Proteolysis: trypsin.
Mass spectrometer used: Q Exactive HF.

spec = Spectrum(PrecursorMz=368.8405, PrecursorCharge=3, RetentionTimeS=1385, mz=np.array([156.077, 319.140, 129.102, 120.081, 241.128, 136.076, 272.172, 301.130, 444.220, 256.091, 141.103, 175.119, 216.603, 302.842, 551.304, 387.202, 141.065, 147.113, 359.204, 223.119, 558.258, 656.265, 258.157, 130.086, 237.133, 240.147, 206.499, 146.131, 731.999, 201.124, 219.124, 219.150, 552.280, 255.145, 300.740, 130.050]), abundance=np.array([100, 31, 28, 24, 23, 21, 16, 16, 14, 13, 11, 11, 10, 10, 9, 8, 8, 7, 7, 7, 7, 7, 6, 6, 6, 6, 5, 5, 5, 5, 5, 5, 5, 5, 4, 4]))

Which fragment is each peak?
Imm-Y 136.08, y1 156.08, b2-H2O 240.15, b2-NH3 241.13, b2 258.16, y2-H2O 301.13, y2 319.14, a3 359.20, b3 387.20, b4 444.22, b5 558.26, b6-NH3 656.27

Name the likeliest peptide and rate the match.
TREGNDLYH
Reliability: very high

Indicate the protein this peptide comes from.
ATP synthase subunit beta (AnigIFM63604_000073, A0A254U2Q7, Aspergillus niger), residues 228 to 236; the same sequence is also encoded elsewhere (other genes: 9).

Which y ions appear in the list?
y1 and y2.

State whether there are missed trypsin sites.
1 (after R2).

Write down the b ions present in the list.
b2, b3, b4 and b5.